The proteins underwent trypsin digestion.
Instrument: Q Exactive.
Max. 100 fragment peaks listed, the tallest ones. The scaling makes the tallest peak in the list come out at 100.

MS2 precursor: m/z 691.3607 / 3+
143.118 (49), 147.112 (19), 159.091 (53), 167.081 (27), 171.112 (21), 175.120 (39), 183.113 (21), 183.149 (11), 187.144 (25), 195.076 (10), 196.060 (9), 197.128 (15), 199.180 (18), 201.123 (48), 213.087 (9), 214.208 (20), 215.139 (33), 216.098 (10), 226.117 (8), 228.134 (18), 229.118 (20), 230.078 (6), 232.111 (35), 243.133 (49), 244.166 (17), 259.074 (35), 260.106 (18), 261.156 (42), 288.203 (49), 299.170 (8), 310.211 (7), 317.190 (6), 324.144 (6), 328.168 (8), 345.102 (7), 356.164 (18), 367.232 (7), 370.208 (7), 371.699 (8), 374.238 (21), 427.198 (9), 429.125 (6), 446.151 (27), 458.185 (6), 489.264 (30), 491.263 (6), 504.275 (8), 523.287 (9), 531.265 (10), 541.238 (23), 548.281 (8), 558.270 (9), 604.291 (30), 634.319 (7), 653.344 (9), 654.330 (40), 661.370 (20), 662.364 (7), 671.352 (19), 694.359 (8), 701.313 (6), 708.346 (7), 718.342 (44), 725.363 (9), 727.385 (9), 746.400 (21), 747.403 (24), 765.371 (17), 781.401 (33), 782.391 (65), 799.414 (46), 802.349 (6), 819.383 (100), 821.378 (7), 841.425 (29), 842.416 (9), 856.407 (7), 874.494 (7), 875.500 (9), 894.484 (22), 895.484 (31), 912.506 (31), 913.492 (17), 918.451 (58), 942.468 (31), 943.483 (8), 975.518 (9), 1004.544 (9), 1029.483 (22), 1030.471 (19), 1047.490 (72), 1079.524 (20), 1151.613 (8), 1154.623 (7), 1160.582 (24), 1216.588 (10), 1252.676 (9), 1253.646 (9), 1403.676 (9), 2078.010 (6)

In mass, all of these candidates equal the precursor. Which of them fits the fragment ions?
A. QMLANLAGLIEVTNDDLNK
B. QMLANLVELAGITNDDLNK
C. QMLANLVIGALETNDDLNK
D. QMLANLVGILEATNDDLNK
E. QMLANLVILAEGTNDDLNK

A

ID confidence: 99%
Annotated peaks:
147.112,y1
261.156,y2
374.238,y3
489.264,y4
604.291,y5
718.342,y6
819.383,y7
918.451,y8
1047.490,y9
1160.582,y10
260.106,b2
558.270,b5
671.352,b6
799.414,b8
912.506,b9
1154.623,b11
701.313,y6-NH3
802.349,y7-NH3
1029.483,y9-H2O
1030.471,y9-NH3
356.164,b3-NH3
427.198,b4-NH3
541.238,b5-NH3
653.344,b6-H2O
654.330,b6-NH3
725.363,b7-NH3
781.401,b8-H2O
782.391,b8-NH3
894.484,b9-H2O
895.484,b9-NH3
232.111,a2
143.118,internal-GL-CO
171.112,internal-GL
183.113,internal-VT-H2O
201.123,internal-VT
215.139,internal-IE-CO
216.098,internal-TN
228.134,internal-NL
229.118,internal-EV
230.078,internal-ND
243.133,internal-IE
299.170,internal-LAN
345.102,internal-NDD
370.208,internal-ANLA
446.151,internal-TNDD
458.185,internal-NDDL